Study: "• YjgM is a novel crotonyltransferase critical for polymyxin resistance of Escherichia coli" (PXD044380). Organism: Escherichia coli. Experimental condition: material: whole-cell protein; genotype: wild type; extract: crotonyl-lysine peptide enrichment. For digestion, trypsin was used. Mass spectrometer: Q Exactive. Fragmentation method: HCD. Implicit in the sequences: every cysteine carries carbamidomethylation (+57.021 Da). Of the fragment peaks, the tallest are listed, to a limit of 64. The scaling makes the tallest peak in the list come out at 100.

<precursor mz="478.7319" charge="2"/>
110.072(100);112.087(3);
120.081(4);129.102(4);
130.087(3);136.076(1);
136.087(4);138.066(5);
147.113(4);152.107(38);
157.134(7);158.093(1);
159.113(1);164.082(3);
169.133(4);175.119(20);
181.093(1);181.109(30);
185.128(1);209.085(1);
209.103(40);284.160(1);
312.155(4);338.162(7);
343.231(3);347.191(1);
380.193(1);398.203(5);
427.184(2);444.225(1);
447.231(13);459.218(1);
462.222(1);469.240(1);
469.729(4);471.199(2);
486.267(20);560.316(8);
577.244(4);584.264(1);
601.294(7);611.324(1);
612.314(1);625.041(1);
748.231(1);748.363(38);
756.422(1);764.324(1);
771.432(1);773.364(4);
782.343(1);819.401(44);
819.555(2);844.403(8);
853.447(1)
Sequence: HAFDK(+68.03)DR (probable)
PTMs: crotonylation on K5
Monoisotopic mass: 955.4512 Da
Error: -2.0 ppm
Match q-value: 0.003
Taxon: Escherichia coli
Order not fixed by the main ion series: K5-D6
Interpreted peaks:
y_1	175.119
y_3	486.267
y_4	601.294
y_5	748.363
y_6	819.401
b_2	209.103
b_4	471.199
b_6	782.343
y_1-NH3	158.093
y_3-NH3	469.240
y_4-NH3	584.264
b_3-H2O	338.162
a_2	181.109
p-H2O²⁺	469.729
int DK(+68.03)-CO	284.160
int DK(+68.03)	312.155
int DK(+68.03)D	427.184
H immonium	110.072
R-NH3 immonium	112.087
F immonium	120.081